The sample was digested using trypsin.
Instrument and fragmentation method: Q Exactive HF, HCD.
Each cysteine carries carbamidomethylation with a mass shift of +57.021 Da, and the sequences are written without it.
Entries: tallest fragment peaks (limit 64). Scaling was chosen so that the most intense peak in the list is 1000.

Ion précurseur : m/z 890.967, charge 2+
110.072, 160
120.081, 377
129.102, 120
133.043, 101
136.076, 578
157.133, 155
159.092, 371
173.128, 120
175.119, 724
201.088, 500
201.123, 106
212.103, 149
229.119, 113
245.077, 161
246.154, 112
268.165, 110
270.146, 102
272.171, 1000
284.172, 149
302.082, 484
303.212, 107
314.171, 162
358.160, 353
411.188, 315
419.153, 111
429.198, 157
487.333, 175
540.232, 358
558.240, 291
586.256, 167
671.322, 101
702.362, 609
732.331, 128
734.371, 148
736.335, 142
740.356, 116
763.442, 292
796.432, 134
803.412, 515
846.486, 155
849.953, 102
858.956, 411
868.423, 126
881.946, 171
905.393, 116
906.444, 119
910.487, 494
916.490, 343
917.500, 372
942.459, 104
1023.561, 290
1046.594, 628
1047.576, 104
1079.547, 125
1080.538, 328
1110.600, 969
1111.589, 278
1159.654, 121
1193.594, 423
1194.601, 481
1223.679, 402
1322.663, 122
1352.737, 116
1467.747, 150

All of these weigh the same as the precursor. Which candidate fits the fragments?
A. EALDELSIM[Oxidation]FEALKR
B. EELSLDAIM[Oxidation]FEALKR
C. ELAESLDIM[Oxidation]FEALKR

A
Number of matched b and y ions: 16 for A, 6 for B and 9 for C.

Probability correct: 0.90
Fragment annotation: 120.08 -> immonium F; 175.12 -> y1; 201.09 -> b2; 303.21 -> y2; 314.17 -> b3; 358.16 -> internal LDE; 411.19 -> b4-H2O; 429.20 -> b4; 487.33 -> y4; 540.23 -> b5-H2O; 558.24 -> b5; 671.32 -> b6; 734.37 -> y12²⁺; 740.36 -> b7-H2O; 763.44 -> y6; 846.49 -> y7-CH4SO; 858.96 -> precursor-CH4SO²⁺; 881.95 -> precursor-H2O²⁺; 910.49 -> y7; 1023.56 -> y8; 1046.59 -> y9-CH4SO; 1110.60 -> y9; 1223.68 -> y10; 1352.74 -> y11; 1467.75 -> y12